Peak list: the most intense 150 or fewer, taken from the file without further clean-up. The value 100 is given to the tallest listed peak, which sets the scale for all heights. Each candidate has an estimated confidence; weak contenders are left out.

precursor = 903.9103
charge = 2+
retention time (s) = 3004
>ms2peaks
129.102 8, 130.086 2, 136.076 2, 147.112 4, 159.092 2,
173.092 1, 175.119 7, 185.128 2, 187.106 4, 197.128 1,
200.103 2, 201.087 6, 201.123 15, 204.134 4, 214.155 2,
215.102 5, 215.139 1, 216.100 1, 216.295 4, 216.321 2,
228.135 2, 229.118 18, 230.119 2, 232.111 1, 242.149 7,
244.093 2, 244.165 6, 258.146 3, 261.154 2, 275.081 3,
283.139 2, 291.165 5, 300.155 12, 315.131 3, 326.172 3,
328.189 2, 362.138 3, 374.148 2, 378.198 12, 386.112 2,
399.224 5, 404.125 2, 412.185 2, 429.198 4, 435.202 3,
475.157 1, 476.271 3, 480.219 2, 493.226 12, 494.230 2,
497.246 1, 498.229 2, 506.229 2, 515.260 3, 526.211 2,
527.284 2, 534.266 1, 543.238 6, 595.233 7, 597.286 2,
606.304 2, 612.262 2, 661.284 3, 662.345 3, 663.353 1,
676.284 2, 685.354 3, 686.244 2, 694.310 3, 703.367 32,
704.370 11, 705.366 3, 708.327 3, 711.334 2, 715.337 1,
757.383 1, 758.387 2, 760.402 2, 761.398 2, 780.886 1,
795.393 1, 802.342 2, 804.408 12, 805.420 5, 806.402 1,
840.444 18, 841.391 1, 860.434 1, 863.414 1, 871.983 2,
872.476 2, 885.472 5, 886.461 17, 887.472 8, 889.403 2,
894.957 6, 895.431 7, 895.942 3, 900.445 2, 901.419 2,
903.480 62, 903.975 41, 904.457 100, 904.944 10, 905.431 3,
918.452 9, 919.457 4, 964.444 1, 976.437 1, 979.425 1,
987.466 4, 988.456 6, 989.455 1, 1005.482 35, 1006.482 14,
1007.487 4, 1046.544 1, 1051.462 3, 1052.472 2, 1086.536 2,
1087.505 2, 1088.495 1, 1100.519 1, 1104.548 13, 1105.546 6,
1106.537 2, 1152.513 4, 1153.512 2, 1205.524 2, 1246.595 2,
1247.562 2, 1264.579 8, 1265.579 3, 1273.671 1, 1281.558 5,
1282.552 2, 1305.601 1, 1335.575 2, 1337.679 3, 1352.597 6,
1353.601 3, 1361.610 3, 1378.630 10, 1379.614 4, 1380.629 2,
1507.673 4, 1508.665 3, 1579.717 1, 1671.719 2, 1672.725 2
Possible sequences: {"DLAENC(cam)VSNTPIDSSGK": "99%"}
Chemical formula: C72H119N21O31S; Calculated mass: 1805.8102 Da; Precursor error: -2.3 ppm; Intensity explained: 41%; Backbone bonds with an ion: 15 of 16; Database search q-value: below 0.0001; Taxon: Mus musculus; Precursor neutral mass: 1805.806 Da
Fragment assignments:
- y1-H2O, 129.102
- y1-NH3, 130.086
- y1, 147.112
- AE-CO internal, 173.092
- LA internal, 185.128
- y2-NH3, 187.106
- AE internal, 201.087
- a2, 201.123
- y2, 204.134
- NT internal, 216.100
- b2, 229.118
- b2 isotope, 230.119
- EN internal, 244.093
- NC(cam) internal, 275.081
- y3, 291.165
- b3, 300.155
- AEN internal, 315.131
- PID internal, 326.172
- NC(cam)V internal, 374.148
- y4, 378.198
- ENC(cam)-H2O internal, 386.112
- ENC(cam) internal, 404.125
- b4, 429.198
- AENC(cam) internal, 475.157
- y5, 493.226
- y5 isotope, 494.230
- b5-NH3, 526.211
- b5, 543.238
- y6, 606.304
- y7-H2O, 685.354
- b6-NH3, 686.244
- y7, 703.367
- y7 isotope, 704.370
- b7, 802.342
- y8, 804.408
- y9-H2O, 900.445
- y9-NH3, 901.419
- y9, 918.452
- y9 isotope, 919.457
- y10-H2O, 987.466
- y10-NH3, 988.456
- y10-NH3 isotope, 989.455
- y10, 1005.482
- y10 isotope, 1006.482
- y10 2nd isotope, 1007.487
- y11-H2O, 1086.536
- y11, 1104.548
- y11 isotope, 1105.546
- y12-NH3, 1247.562
- y12, 1264.579
- y12 isotope, 1265.579
- y13-NH3, 1361.610
- y13, 1378.630
- y14, 1507.673
- y14 isotope, 1508.665

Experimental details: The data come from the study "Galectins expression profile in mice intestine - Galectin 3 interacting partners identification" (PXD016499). The sample was taken from Mus musculus. Conditions of this sample: strain: C57BL/6; material: jejunum enterocytes. Digested with trypsin. Fragmentation method: HCD.